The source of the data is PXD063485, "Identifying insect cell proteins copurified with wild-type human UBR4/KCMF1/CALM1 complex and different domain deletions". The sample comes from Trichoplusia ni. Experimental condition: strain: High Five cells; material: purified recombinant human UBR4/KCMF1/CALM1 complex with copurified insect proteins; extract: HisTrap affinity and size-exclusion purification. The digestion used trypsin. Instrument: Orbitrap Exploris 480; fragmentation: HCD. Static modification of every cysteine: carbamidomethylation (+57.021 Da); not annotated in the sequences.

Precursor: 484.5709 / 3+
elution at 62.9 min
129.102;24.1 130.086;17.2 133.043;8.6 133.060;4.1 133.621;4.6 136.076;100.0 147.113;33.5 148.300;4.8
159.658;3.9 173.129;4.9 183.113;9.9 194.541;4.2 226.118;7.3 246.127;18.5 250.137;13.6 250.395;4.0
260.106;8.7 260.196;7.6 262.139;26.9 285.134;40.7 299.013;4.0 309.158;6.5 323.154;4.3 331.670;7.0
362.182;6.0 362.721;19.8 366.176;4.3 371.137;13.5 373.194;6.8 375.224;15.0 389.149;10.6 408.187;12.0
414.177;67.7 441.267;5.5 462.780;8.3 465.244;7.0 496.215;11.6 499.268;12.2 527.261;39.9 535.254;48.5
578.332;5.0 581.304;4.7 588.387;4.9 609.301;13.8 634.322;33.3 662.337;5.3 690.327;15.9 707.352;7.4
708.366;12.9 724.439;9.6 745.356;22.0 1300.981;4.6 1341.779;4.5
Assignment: FHEIYQVCLDK
P(correct): 0.99
Error: -0.4 ppm
Backbone bonds with an ion: 9 of 10
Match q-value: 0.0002
Protein: Hemolin (LOC113500009, A0A7E5W7H7)
Species: Trichoplusia ni
Order not fixed by the main ion series: F1-H2
Peak labels: Y immonium = 136.08 | b(3) = 414.18 | y(4) = 535.25 | b(2) = 285.13 | b(4) = 527.26 | y(1) = 147.11 | y(5) = 634.32 | y(2) = 262.14 | y(1)-H2O = 129.10 | y(6)-NH3 = 745.36 | y(1)-NH3 = 130.09 | b(5) = 690.33 | y(3) = 375.22 | a(4) = 499.27 | internal CLD = 389.15 | internal VC = 260.11 | C(cam) immonium = 133.04